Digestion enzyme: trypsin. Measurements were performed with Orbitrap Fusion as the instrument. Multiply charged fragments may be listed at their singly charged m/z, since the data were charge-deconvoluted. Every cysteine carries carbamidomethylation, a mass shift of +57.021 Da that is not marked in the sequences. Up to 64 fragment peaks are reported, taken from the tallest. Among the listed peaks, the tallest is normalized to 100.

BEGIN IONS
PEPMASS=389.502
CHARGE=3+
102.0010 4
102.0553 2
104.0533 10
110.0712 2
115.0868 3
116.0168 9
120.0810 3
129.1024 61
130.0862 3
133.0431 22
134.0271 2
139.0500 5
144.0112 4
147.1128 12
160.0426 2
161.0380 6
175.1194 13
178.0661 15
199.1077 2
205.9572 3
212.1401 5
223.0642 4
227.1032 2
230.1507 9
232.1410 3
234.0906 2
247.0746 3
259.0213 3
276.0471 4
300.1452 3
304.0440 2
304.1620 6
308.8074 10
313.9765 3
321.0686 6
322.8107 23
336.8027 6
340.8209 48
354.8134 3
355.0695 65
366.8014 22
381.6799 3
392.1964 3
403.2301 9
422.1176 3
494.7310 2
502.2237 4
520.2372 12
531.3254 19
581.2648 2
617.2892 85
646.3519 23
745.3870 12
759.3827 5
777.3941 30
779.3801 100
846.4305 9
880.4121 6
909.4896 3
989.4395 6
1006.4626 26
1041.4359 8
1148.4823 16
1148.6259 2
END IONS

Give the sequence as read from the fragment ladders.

The precursor has m/z 389.502 and charge 3+, which gives a neutral mass of 1165.484 Da.

y series, read from the C-terminus, beginning at water plus a proton (19.018):
y1 175.1194: +156.1016 = R
y2 304.1620: +129.0426 = E
y4 520.2372: +216.0752 = a gap that fits D + T, or E + S (order open)
y5 617.2892: +97.0520 = P
y6 745.3870: +128.0978 = K
y7 846.4305: +101.0435 = T
y8 1006.4626: +160.0321 = C(+57.02)
From the final y ion to the whole peptide (MH+): 160.03 = C(+57.02)

With a proton (1.007) as the starting point, the b ladder from the N-terminus reads:
b2 321.0686: +320.0613 = tentatively C(+57.02) + C(+57.02)
b3 422.1176: +101.0490 = T

From these steps alone: CCTKP<216.0752>ER.

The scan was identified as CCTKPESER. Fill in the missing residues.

216.0752 = ES (calculated 216.075)
Calculated mass 1165.486 Da; observed 1165.484 Da.

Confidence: very high, 99%
Assignments: 617.2892 = y5; 1006.4626 = y8; 133.0431 = a1; 175.1194 = y1; 745.3870 = y6; 520.2372 = y4; 846.4305 = y7; 304.1620 = y2; 989.4395 = y8-NH3; 321.0686 = b2; 502.2237 = y4-H2O; 300.1452 = y5-H2O^2; 422.1176 = b3; 494.7310 = y8-H2O^2; 102.0553 = imm(E)